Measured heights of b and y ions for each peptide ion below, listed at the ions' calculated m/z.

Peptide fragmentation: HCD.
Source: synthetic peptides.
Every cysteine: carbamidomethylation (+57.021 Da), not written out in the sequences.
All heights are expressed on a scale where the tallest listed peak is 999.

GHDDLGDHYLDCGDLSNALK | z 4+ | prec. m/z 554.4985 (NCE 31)
147.113 330 y(1)
166.121 2 y(3)^2+
195.088 442 b(2)
223.142 13 y(4)^2+
260.197 157 y(2)
266.658 4 y(5)^2+
310.115 124 b(3)
323.200 85 y(6)^2+
331.234 125 y(3)
409.224 19 y(8)^2+
413.507 6 b(11)^3+
424.170 288 b(8)^2+
425.142 221 b(4)
445.277 231 y(4)
505.702 395 b(9)^2+
532.309 999 y(5)
538.226 119 b(5)
562.244 201 b(10)^2+
590.906 9 b(16)^3+
595.247 12 b(6)
619.757 610 b(11)^2+
645.393 399 y(6)
652.599 16 b(18)^3+
699.773 96 b(12)^2+
710.274 64 b(7)
728.283 100 b(13)^2+
760.420 184 y(7)
785.797 381 b(14)^2+
817.441 115 y(8)
839.380 7 y(15)^2+
842.339 4 b(15)^2+
847.333 156 b(8)
885.855 23 b(16)^2+
978.395 29 b(18)^2+
1010.396 29 b(9)
1123.480 8 b(10)
1238.507 29 b(11)
1398.538 8 b(12)
1570.586 2 b(14)

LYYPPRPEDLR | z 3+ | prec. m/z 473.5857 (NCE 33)
175.119 164 y(1)
277.155 114 b(2)
288.203 999 y(2)
393.217 6 y(6)^2+
403.230 15 y(3)
441.743 71 y(7)^2+
490.270 257 y(8)^2+
571.801 271 y(9)^2+
629.325 54 y(5)
653.333 114 y(10)^2+
785.426 6 y(6)
882.479 13 y(7)
1131.547 4 b(9)

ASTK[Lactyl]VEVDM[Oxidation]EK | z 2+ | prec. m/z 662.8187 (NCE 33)
147.113 420 y(1)
159.076 124 b(2)
276.155 246 y(2)
423.191 214 y(3)
460.240 141 b(4)
533.260 95 y(8)^2+
538.218 291 y(4)
583.784 44 y(9)^2+
627.300 31 y(10)^2+
637.286 314 y(5)
766.329 811 y(6)
865.397 999 y(7)
1049.482 145 b(9)
1065.513 205 y(8)
1166.561 106 y(9)

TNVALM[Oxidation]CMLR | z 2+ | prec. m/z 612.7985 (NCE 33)
175.119 231 y(1)
216.098 999 b(2)
288.203 51 y(2)
315.166 254 b(3)
386.203 56 b(4)
419.243 18 y(3)

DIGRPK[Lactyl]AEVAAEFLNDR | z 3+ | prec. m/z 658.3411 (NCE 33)
175.119 939 y(1)
229.118 178 b(2)
290.146 80 y(2)
370.208 44 b(6)^2+
404.189 260 y(3)
405.727 94 b(7)^2+
442.241 113 b(4)
470.248 176 b(8)^2+
517.273 368 y(4)
519.783 196 b(9)^2+
555.301 167 b(10)^2+
590.820 50 b(11)^2+
655.341 47 b(12)^2+
664.341 696 y(5)
739.410 113 b(6)
793.384 496 y(6)
810.447 211 b(7)
864.421 725 y(7)
872.952 291 y(15)^2+
935.458 602 y(8)
939.489 999 b(8)
1034.526 117 y(9)
1038.558 306 b(9)
1109.595 217 b(10)
1180.632 102 b(11)
1309.675 102 b(12)

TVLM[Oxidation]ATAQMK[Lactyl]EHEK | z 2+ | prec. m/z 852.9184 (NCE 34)
147.113 999 y(1)
201.123 987 b(2)
276.155 309 y(2)
314.207 317 b(3)
633.328 341 b(6)
704.365 345 b(7)

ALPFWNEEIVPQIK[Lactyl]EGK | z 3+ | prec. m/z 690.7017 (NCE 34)
147.113 30 y(1)
185.128 68 b(2)
204.134 89 y(2)
282.181 12 b(3)
323.692 4 y(5)^2+
333.177 54 y(3)
387.721 4 y(6)^2+
429.250 8 b(4)
436.248 467 y(7)^2+
485.782 20 y(8)^2+
533.293 197 y(4)
615.329 19 b(5)
646.377 200 y(5)
729.372 7 b(6)
774.436 91 y(6)
858.414 17 b(7)
871.488 999 y(7)
970.557 85 y(8)
987.457 105 b(8)
1083.641 20 y(9)
1100.541 27 b(9)
1212.683 9 y(10)
1341.726 7 y(11)
1455.769 6 y(12)

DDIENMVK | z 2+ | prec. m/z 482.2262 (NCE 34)
147.113 506 y(1)
231.061 473 b(2)
246.181 349 y(2)
367.199 35 y(6)^2+
377.222 160 y(3)
491.265 369 y(4)
620.307 999 y(5)
733.391 388 y(6)
848.418 68 y(7)

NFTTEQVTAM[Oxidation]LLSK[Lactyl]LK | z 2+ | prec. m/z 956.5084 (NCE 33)
147.113 175 y(1)
260.197 282 y(2)
262.119 999 b(2)
363.166 303 b(3)
460.313 370 y(3)
464.214 40 b(4)
547.345 924 y(4)
593.257 113 b(5)
660.429 436 y(5)
721.315 106 b(6)
773.513 286 y(6)
820.384 100 b(7)
920.549 237 y(7)
991.586 414 y(8)
1092.633 951 y(9)
1191.702 405 y(10)
1319.760 260 y(11)
1448.803 187 y(12)
1549.851 186 y(13)
1650.898 109 y(14)

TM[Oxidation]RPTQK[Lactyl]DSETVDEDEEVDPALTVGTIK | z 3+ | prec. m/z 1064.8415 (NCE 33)
147.113 269 y(1)
618.382 251 y(6)
631.788 268 b(10)^2+
899.556 999 y(9)
1014.583 367 y(10)
1113.651 381 y(11)